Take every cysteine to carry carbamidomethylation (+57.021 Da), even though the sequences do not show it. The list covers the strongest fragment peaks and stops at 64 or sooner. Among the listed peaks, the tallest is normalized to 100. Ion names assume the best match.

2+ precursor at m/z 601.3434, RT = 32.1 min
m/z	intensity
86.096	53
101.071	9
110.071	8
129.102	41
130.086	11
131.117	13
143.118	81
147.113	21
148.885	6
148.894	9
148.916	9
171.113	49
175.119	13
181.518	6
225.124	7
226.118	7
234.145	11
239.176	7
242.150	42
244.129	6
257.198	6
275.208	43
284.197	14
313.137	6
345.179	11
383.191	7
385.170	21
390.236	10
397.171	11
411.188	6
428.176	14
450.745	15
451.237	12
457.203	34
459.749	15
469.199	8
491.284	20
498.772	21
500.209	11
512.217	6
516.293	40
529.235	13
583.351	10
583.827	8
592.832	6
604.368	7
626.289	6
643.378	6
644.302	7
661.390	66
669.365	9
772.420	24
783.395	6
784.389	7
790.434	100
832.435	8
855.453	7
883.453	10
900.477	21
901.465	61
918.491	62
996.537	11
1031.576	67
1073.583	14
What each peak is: y1 (147.11), y2 (275.21), y3 (390.24), y4 (491.28), y5 (604.37), y6 (661.39), y7 (790.43), y8 (918.49), y8(2+) (459.75), y9 (1031.58), y9(2+) (516.29), b2 (171.11), b3 (284.20), y1-18 (129.10), y1-17 (130.09), y2-18 (257.20), y6-18 (643.38), y7-18 (772.42), y8-18 (900.48), y8-17 (901.47), y8-18(2+) (450.75), y8-17(2+) (451.24), a2 (143.12), precursor-17(2+) (592.83), internal-LQ (242.15), internal-DK (244.13), internal-TDK (345.18), Imm-L/I (86.10), Imm-Q (101.07)
Interpretation: GILQEGLTDKK
Posterior probability: 99%
Other possibilities: none found
Mods: none; Error: +0.7 ppm; Bonds covered: 9 of 10; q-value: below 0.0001

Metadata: The material is from Toxoplasma gondii ME49. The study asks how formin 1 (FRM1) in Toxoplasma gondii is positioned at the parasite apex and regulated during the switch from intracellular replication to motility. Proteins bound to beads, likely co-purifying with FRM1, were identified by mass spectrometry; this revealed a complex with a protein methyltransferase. The sample: strain: ME49; extract: in-gel tryptic digest. The protease used was trypsin. Spectra were acquired on Orbitrap Eclipse.